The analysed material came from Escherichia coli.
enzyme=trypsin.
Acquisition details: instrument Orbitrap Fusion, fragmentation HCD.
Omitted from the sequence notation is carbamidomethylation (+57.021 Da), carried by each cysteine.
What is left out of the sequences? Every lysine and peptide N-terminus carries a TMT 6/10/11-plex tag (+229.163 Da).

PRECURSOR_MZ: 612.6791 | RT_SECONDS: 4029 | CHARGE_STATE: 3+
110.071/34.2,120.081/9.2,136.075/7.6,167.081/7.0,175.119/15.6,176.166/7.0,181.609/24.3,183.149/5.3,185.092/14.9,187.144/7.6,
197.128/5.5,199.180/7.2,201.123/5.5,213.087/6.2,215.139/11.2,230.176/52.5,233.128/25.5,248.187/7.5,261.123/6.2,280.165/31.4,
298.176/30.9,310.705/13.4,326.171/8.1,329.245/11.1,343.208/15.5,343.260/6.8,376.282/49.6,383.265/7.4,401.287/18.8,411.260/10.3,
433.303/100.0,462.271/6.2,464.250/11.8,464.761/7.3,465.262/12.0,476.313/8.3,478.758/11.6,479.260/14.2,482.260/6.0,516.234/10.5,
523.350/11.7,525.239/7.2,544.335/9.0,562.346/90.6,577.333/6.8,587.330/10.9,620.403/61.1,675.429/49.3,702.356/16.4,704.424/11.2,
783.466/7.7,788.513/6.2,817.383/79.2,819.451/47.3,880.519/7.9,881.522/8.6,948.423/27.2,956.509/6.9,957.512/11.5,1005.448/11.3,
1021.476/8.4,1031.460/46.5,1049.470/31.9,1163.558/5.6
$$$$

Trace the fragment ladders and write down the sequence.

The precursor sits at m/z 612.6791 with charge 3+, so the neutral mass is 1835.015 Da.

y series from the C-terminal end, starting value H2O + H+ (19.018):
y1 376.282: +357.264 = K(+229.16)
y2 523.350: +147.068 = F
y3 620.403: +97.053 = P
y4 783.466: +163.063 = Y
y5 880.519: +97.053 = P
Beyond the last y ion, up to the whole peptide (MH+): 955.50 = a gap, left open

b series | from N-terminus | start H+ (1.007):
b1 329.245: +328.238 = V with the terminal +229.16
b2 476.313: +147.068 = F
b4 704.424: +228.111 = a gap that fits D + L/I, or E + V, or M + P (order open)
b5 819.451: +115.027 = D
b6 956.509: +137.058 = H

Sequence with mass gaps: VF(228.111 Da)DHPYPFK.

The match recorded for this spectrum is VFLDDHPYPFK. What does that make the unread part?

228.111: LD, 228.111 by calculation
Peptide mass: 1835.002 Da (calculated).

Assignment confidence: near certain, 99%
Peaks accounted for: y_3 = 620.403, y_1 = 376.282, b_5 = 819.451, imm(H) = 110.071, y_3++ = 310.705, y_2 = 523.350, b_6++ = 478.758, b_4 = 704.424, b_1 = 329.245, imm(F) = 120.081, y_5 iso1 = 881.522, b_2 = 476.313, y_5 = 880.519, y_4 = 783.466, imm(Y) = 136.075, b_6 = 956.509